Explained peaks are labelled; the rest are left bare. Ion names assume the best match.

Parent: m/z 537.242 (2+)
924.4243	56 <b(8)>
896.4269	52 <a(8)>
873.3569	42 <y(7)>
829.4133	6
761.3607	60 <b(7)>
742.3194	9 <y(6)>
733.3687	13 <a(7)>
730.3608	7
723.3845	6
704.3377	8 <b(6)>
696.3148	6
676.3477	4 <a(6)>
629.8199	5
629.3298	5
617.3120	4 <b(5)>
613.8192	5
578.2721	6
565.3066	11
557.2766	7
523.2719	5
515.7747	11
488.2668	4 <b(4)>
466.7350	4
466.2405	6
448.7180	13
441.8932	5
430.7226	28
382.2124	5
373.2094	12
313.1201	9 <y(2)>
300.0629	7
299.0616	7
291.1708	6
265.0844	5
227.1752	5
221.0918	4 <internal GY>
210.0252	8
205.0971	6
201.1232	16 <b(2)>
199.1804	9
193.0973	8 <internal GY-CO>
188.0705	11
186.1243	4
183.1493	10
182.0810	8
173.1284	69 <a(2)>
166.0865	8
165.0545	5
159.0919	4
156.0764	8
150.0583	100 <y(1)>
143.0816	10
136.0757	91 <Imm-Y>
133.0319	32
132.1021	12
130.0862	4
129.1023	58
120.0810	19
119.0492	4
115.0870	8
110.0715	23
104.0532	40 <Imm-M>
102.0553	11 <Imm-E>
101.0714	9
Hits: {"SLMRESGYM": "99%"}
Chemical formula: C44H72N12O15S2; Intensity explained: 58%; Bond coverage: 7 of 8; From protein: Epoxide hydrolase 1 (EPHX1, P07099); Species: Homo sapiens; Residues the ladder does not order: S1-L2

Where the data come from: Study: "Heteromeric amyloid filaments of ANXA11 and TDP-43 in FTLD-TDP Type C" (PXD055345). The sample material stems from Homo sapiens. Recorded for this sample: material: prefrontal cortex, sarkosyl-insoluble filament extract; clinical group: FTLD-TDP type C; extract: sarkosyl-insoluble, chymotrypsin digest; fraction: 2. Enzymatic digestion was performed using chymotrypsin. Recorded with HCD fragmentation (instrument: Q Exactive Plus).